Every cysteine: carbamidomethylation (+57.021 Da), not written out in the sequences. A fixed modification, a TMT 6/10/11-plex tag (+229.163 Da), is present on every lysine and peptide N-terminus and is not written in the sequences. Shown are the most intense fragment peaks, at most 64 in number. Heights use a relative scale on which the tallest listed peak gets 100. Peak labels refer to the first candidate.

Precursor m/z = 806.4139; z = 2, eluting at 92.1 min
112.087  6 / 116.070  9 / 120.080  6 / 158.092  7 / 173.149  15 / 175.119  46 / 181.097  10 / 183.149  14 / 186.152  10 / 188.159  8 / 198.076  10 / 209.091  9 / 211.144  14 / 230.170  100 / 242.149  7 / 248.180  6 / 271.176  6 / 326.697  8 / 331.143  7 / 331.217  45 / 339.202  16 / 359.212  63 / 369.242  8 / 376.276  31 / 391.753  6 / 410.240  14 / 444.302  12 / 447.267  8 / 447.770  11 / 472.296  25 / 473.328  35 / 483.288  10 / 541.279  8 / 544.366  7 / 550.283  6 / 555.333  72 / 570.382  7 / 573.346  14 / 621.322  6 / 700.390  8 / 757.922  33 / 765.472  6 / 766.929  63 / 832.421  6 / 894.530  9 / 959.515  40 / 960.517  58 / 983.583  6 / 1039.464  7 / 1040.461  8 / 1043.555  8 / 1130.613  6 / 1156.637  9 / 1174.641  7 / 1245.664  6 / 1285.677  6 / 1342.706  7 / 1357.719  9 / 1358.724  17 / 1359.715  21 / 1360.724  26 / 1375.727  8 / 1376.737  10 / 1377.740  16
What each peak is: y1 175.119; y4 550.283; y5 621.322; y8 959.515; b1 359.212; b2 472.296; y1-17 158.092; y2-17 271.176; b3-98 555.333; b5-98 765.472; a1 331.217; a2 444.302; int. QAM 331.143; int. PLQ 339.202; int. PLQA 410.240; int. PLQAM 541.279; immonium R-17 112.087; tag ion 230.170
Peptide call: ELT[Phospho]PLQAMMLR
ID confidence: secure, 99%
Alternatives: none
Mods: phosphorylation on T3
Calculated mass: 1610.8128 Da
Bond coverage: 6 of 10
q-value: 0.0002
Taxon: Homo sapiens
Observed mass: 1610.813 Da
Residues whose order the peaks leave open: P4-Q6, M8-L10

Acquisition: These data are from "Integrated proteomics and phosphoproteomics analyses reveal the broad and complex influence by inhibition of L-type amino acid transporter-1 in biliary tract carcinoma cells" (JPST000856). Origin (species): Homo sapiens. The sample: strain: HuCCT1; material: biliary tract cancer cells; extract: IMAC phosphopeptide enrichment. The peptides result from digestion with trypsin. Mass spectrometer used: Q Exactive.